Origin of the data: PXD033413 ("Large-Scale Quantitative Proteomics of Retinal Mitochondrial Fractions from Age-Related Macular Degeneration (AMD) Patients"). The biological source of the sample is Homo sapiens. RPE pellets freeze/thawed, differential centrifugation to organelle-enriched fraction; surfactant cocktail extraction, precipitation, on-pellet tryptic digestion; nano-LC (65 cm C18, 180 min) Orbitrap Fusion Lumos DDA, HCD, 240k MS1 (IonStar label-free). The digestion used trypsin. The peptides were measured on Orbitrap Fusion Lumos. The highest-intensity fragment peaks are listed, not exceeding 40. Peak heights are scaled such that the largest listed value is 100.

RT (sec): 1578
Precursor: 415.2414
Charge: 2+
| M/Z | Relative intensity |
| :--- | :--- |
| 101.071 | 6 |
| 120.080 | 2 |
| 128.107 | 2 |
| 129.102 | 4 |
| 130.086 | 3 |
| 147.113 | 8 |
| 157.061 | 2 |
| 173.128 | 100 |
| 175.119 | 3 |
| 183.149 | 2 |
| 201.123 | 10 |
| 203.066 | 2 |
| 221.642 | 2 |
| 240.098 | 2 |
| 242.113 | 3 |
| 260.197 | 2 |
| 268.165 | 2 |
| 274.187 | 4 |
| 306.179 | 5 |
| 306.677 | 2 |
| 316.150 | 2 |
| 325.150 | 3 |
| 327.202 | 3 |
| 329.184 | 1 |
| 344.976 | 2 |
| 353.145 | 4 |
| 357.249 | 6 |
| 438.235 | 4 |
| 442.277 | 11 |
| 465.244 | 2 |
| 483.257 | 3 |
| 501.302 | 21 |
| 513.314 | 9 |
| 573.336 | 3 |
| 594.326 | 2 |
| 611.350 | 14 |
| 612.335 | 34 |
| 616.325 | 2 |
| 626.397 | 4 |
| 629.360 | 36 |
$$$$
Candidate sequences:
- SIQSGPLK (0.99)
Modifications: none
Theoretical neutral mass: 828.4705 Da
Intensity explained: 77%
Backbone bonds with an ion: 5 of 7
Species: Homo sapiens
Neutral mass: 828.468 Da
Annotation:
101.071: immonium Q
129.102: y(1)-18
130.086: y(1)-17
147.113: y(1)
173.128: a(2)
201.123: b(2)
242.113: int. SGP
260.197: y(2)
268.165: int. GPL
306.179: y(6)-18^2+
329.184: b(3)
357.249: y(3)
501.302: y(5)
611.350: y(6)-18
612.335: y(6)-17
629.360: y(6)